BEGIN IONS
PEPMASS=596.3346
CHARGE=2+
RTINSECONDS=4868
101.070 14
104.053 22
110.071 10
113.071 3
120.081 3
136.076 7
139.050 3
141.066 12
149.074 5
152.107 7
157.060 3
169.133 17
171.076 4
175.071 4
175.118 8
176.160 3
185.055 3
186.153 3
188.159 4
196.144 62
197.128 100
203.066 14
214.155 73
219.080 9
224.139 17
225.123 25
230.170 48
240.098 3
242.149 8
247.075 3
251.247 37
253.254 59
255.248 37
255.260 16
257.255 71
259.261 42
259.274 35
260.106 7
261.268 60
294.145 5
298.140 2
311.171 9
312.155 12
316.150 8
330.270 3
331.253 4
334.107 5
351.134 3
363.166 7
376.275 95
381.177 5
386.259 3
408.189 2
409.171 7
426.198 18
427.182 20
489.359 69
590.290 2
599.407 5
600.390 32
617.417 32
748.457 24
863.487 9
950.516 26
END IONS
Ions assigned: 101.070 -> a1, 104.053 -> imm M, 214.155 -> a2, 224.139 -> b2-H2O, 225.123 -> b2-NH3, 230.170 -> whole tag, 242.149 -> b2, 298.140 -> int. LSD-H2O, 311.171 -> b3-H2O, 312.155 -> b3-NH3, 316.150 -> int. LSD, 334.107 -> int. SDM, 376.275 -> y1, 426.198 -> b4-H2O, 427.182 -> b4-NH3, 489.359 -> y2, 599.407 -> y3-H2O, 600.390 -> y3-NH3, 617.417 -> y3, 748.457 -> y4, 863.487 -> y5, 950.516 -> y6
Sequence: QLSDMQIK[TMT6plex] (99%)
PTMs: a TMT 6/10/11-plex tag on K8; Molecular formula: C48[13C]4H91N12[15N]O16S; Theoretical neutral mass: 1190.6532 Da; Source protein: Myosin heavy chain (MGAL_10B062845, A0A8B6EPW8); Organism: Mytilus galloprovincialis; Neutral mass: 1190.655 Da; Order taken from the database: Q1-L2

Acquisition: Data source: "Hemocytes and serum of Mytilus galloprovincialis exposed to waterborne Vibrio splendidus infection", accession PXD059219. Origin (species): Mytilus galloprovincialis. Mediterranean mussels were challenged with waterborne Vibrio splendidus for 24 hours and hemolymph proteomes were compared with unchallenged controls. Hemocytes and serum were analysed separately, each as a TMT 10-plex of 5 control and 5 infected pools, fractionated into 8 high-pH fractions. Experimental condition: run type: fraction series; material: hemocytes; tmt mix: 5 control and 5 Vibrio splendidus infected pools; fraction: high pH fraction 3. Protein cleavage by trypsin. The experiment used LTQ Orbitrap Elite as its mass spectrometer.